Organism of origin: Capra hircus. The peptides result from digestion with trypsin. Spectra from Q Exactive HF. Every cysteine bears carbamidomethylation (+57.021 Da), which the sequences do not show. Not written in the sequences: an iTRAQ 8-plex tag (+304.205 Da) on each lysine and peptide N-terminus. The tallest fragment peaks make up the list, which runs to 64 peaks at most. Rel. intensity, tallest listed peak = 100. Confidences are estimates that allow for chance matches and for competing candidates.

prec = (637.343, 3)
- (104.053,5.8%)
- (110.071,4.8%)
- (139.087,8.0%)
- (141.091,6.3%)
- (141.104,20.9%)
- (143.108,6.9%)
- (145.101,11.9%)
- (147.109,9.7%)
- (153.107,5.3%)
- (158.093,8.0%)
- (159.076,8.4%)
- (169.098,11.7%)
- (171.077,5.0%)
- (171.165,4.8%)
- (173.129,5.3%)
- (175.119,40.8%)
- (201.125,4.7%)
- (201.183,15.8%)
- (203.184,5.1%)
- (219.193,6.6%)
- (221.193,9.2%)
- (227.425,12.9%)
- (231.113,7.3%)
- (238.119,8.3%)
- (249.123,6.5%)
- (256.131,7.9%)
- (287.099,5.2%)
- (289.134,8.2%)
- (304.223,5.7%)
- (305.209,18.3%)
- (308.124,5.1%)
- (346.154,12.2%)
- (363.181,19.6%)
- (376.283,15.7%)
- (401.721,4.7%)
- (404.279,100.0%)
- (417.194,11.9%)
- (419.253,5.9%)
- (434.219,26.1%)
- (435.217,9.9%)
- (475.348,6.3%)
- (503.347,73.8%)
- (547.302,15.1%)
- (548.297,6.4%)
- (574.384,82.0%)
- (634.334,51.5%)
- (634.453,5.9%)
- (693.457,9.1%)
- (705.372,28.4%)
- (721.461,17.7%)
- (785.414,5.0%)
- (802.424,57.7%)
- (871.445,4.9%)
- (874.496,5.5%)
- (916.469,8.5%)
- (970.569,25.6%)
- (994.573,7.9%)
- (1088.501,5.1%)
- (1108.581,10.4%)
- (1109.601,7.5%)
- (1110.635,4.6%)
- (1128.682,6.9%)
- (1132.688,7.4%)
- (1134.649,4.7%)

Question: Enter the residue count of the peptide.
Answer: Number of residues: 16.

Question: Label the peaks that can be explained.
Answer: 175.119 is y1; 363.181 is y3; 434.219 is y4; 547.302 is y5; 634.334 is y6; 705.372 is y7; 802.424 is y8; 401.721 is y8²⁺; 916.469 is y9; 404.279 is b1; 503.347 is b2; 574.384 is b3; 721.461 is b4; 1108.581 is b8; 158.093 is y1-NH3; 289.134 is y2-NH3; 346.154 is y3-NH3; 417.194 is y4-NH3; 376.283 is a1; 475.348 is a2; 693.457 is a4; 141.104 is internal PA-CO; 159.076 is internal TG; 169.098 is internal PA; 173.129 is internal SL-CO; 201.125 is internal SL; 231.113 is internal FT-H2O; 238.119 is internal PAS-H2O; 249.123 is internal FT; 256.131 is internal PAS; 287.099 is internal GDN; 104.053 is imm M

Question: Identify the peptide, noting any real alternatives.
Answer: VVAFTGDNPASLAGMR
Conf.: 0.99